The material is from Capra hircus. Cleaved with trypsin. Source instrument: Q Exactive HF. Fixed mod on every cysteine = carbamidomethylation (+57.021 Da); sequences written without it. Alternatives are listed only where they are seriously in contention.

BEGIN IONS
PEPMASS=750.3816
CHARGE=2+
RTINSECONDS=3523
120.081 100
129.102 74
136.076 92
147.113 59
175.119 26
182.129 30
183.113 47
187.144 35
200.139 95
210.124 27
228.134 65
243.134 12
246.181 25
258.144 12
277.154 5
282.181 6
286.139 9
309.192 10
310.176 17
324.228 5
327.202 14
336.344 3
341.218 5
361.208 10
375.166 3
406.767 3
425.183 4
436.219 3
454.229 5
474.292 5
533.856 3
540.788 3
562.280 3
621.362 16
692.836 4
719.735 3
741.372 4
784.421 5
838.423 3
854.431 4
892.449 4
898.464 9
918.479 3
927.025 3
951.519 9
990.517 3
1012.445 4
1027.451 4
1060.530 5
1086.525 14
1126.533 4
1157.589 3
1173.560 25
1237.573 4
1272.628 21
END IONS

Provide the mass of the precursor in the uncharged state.
Neutral mass = 2 × (m/z − 1.00728) = 1498.749 Da.

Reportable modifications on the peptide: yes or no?
No reportable modification.

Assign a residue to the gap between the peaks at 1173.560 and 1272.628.
The spacing of 99.068 matches valine (V), whose residue mass is 99.068.

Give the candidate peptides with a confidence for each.
QVVSGMNYFLDVK, almost certain

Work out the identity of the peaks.
y1 147.113, y2 246.181, y3 361.208, y4 474.292, y5 621.362, y6 784.421, y7 898.464, y9 1086.525, y10 1173.560, y11 1272.628, b2 228.134, b3 327.202, y1-18 129.102, b2-18 210.124, b3-18 309.192, b3-17 310.176, b5-17 454.229, a2 200.139, precursor-18(2+) 741.372, int. VSGM 375.166, int. NYF 425.183, immonium F 120.081, immonium Y 136.076

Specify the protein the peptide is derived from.
Cystatin domain-containing protein (A0A8C2R6Z8), residues 82 to 94; number of other genes with the same peptide: 4.